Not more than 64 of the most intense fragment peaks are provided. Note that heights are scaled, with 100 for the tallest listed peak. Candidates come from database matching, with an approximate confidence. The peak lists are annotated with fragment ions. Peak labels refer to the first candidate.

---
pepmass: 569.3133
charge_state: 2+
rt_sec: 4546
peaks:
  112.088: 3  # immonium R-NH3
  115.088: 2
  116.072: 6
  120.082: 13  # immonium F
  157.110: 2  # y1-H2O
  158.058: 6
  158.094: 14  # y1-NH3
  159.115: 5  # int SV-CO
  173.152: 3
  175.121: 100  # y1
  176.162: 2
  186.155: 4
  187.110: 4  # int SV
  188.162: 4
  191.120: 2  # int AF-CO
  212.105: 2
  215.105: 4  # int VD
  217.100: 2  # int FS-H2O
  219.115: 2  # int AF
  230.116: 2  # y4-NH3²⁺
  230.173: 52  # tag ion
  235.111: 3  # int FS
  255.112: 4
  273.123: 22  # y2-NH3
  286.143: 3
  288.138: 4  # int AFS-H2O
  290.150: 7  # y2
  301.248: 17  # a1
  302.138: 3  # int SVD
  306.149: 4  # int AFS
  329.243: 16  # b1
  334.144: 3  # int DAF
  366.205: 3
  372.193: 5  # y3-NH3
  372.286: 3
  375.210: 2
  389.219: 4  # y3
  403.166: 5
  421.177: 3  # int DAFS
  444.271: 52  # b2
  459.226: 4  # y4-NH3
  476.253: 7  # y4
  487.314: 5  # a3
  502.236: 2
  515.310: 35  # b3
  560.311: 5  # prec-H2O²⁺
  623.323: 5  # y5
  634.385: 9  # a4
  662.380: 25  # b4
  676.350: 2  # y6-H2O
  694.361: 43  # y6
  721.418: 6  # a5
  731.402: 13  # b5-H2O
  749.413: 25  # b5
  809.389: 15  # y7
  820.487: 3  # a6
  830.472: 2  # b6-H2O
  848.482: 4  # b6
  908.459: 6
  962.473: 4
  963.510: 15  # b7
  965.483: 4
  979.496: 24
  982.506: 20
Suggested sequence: [TMT6plex]-VDAFSVDR (confidence 99%)
Mods: a TMT 6/10/11-plex tag on the N-terminus
Precursor error: +8.1 ppm
Matched intensity: 84%
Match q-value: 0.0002
Protein: Extracellular solute-binding protein family 3 (Dhaf_1043, B8FZM9)
Position in protein: 211-218
Neutral mass: 1136.612 Da

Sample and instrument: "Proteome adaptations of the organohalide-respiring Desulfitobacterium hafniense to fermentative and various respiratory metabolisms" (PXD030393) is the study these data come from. The specimen is from Desulfitobacterium hafniense DCB-2. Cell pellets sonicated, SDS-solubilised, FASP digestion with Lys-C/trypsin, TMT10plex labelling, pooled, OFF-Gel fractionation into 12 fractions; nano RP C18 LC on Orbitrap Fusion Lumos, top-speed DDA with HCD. Sample conditions: strain: DCB-2; material: cells; extract: OFF-Gel peptide fraction; fraction: 01. The digest was prepared with trypsin. Peptides were fragmented with HCD and the spectra were recorded on Orbitrap Fusion Lumos.